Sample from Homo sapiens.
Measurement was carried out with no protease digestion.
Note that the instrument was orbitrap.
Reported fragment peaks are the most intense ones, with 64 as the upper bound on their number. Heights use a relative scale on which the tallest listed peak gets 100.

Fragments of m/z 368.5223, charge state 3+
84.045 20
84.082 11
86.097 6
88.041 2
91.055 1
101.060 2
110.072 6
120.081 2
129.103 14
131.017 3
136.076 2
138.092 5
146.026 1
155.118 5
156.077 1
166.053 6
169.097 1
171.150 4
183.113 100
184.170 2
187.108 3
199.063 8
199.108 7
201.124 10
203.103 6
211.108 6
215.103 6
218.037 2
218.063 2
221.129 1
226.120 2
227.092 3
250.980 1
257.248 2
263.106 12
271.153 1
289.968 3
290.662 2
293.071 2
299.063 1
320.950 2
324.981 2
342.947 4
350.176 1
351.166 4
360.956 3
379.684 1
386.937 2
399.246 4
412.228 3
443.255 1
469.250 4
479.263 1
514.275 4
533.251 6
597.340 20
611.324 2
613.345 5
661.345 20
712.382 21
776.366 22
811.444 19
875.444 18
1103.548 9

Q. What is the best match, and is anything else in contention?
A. EVVDKRNPM(ox) (firm)

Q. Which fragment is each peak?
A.
- imm E-H2O, 84.045
- imm K-NH3, 84.082
- imm D, 88.041
- y1, 166.053
- y2-CH4SO, 199.108
- a2, 201.124
- b2-H2O, 211.108
- y2, 263.106
- y6-H2O(2+), 379.684
- int(KRN), 399.246
- b7-H2O(2+), 412.228
- y4-CH4SO, 469.250
- int(DKRN), 514.275
- y4, 533.251
- y5, 661.345
- y6, 776.366
- y7-CH4SO, 811.444
- y7, 875.444
- prec, 1103.548

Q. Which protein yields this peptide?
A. Lethal(3)malignant brain tumor-like protein 3 (L3MBTL3, Q96JM7), residues 482 to 490.

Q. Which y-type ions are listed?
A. y1, y2, y4, y5, y6 and y7.

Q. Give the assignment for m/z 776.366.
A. The signal at m/z 776.366 is annotated y6: the last 6 residues (DKRNPM), charge 1+.

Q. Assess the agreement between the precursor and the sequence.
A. The deviation from the calculated m/z of 368.5220 is +0.9 ppm.